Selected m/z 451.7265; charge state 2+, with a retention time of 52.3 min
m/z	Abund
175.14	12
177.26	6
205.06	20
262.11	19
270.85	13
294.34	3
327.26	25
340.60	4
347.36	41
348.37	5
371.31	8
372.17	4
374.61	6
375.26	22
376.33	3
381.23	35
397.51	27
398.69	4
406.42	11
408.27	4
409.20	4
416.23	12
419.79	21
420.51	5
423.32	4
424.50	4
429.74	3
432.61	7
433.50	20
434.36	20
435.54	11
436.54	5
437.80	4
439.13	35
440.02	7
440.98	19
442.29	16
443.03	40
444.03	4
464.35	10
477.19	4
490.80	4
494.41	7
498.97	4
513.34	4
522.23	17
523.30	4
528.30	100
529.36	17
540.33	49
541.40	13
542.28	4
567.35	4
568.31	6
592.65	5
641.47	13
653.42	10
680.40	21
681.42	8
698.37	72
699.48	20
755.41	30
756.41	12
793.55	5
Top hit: FGGLFSM[+15.9949]K
How sure: 99%
Precursor error: +1.9 ppm
Bonds covered: 6 of 7
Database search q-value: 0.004
Observed mass: 901.438 Da
Termini: one end was not made by the enzyme
Annotation:
m/z 205.06: b2
m/z 262.11: b3
m/z 375.26: b4
m/z 376.33: b4 isotope
m/z 381.23: y3
m/z 443.03: parent-18^2
m/z 522.23: b5
m/z 523.30: b5 isotope
m/z 528.30: y4
m/z 529.36: y4 isotope
m/z 641.47: y5
m/z 680.40: y6-18
m/z 698.37: y6
m/z 699.48: y6 isotope
m/z 755.41: y7
m/z 756.41: b7

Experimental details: The sample originates from Magallana gigas. Protease used: trypsin. Fragmentation mode: CID. The fragment scans are low resolution (about ±0.5 m/z).